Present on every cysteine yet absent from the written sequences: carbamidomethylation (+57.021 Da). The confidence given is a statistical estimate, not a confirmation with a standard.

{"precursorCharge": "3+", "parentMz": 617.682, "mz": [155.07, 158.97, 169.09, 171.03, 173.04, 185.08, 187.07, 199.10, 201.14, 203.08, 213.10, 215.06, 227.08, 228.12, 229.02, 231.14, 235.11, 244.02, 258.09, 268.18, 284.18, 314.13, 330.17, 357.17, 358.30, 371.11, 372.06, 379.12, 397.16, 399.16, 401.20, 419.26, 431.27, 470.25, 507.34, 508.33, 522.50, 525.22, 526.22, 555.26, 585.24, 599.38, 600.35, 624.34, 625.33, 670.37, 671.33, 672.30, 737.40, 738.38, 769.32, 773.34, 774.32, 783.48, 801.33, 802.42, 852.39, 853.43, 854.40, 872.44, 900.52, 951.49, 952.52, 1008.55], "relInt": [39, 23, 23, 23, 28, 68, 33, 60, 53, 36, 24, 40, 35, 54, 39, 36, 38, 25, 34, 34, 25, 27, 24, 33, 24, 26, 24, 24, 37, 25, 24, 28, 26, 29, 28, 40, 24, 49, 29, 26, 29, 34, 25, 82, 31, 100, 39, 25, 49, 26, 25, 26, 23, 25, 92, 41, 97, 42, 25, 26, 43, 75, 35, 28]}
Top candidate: DK[+8.0142]SFLAMVVDIVQELK[+8.0142] (high)
Modified residues: a heavy SILAC label on K2 and a heavy SILAC label on K16 | Elemental formula: C71[13C]12H139N15[15N]4O25S | Calculated monoisotopic mass: 1850.0194 Da | Bond coverage: 12 of 15 | Organism: Homo sapiens | Precursor neutral mass: 1850.024 Da | Order not fixed by the main ion series: D1-F4
Peak identities:
- b(6), 670.37
- y(7), 852.39
- b(7), 801.33
- y(5), 624.34
- y(8), 951.49
- y(3)(2+), 199.10
- y(4), 525.22
- y(6), 737.40
- b(8), 900.52
- y(7)+i, 853.43
- b(7)+i, 802.42
- b(6)+i, 671.33
- y(1), 155.07
- y(3), 397.16
- y(8)+i, 952.52
- b(5), 599.38
- y(2), 268.18
- y(5)+i, 625.33
- y(4)-H2O, 507.34
- a(7), 773.34
- y(6)+i, 738.38
- b(14)-H2O(2+) or b(7)-H2O, 783.48
- b(4)(2+), 244.02
- y(3)-H2O, 379.12
- b(7)(2+), 401.20

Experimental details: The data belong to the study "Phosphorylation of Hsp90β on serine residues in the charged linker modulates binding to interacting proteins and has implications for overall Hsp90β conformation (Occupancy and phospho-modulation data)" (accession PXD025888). Sample origin: Homo sapiens. Data were collected on Orbitrap Fusion. Low-resolution MS/MS; allow 0.5 m/z on fragment masses.